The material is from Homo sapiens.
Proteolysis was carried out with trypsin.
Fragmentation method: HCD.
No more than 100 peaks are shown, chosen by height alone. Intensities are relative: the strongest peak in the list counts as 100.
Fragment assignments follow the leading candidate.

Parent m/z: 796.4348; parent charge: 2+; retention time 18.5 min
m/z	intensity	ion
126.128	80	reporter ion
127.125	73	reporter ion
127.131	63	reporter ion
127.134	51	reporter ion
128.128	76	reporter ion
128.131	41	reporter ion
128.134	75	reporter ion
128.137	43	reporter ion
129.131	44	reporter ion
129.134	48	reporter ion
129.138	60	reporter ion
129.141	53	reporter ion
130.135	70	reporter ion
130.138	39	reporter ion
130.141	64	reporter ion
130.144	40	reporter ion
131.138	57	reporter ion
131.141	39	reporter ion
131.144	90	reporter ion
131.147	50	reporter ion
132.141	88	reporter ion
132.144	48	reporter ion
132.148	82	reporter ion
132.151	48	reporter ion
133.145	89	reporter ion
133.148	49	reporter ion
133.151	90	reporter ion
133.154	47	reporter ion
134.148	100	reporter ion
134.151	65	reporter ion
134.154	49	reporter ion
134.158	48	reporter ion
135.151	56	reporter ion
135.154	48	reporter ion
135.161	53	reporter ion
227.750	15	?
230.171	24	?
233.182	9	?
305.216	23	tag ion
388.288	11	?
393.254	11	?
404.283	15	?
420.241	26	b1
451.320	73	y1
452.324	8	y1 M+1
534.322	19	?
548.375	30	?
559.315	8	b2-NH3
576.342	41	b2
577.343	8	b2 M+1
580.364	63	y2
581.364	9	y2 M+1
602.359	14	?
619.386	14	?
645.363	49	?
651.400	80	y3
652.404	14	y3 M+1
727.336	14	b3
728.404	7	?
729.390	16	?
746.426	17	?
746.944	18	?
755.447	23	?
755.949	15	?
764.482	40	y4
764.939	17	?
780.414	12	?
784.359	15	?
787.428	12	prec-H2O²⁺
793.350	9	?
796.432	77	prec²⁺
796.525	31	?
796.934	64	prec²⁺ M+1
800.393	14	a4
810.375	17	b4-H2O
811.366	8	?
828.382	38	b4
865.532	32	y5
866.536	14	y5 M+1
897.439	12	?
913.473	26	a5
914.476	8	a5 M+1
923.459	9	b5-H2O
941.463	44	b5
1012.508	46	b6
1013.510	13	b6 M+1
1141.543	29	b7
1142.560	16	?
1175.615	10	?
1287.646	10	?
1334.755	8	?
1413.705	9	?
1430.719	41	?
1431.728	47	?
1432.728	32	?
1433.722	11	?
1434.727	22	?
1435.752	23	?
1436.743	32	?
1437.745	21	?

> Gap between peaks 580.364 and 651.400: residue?
With a residue mass of 71.037, alanine (A) matches the gap of 71.036.

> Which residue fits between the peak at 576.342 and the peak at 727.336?
The residue mass of cysteine (C) with trioxidation is 150.994, which matches the gap of 150.994.

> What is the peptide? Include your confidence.
[TMTpro]-DRC[Trioxidation]TLAEK[TMTpro]
Reliability: probable, 90%

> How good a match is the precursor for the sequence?
The m/z calculates to 796.4339, so the error is +1.1 ppm.

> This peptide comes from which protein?
Cofilin-1 (CFL1, P23528), residues 145 to 152.

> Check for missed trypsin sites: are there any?
Yes: after R2 (1 in all).

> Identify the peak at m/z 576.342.
The ion at m/z 576.342 is b2, corresponding to the first 2 residues (DR), charge 1+.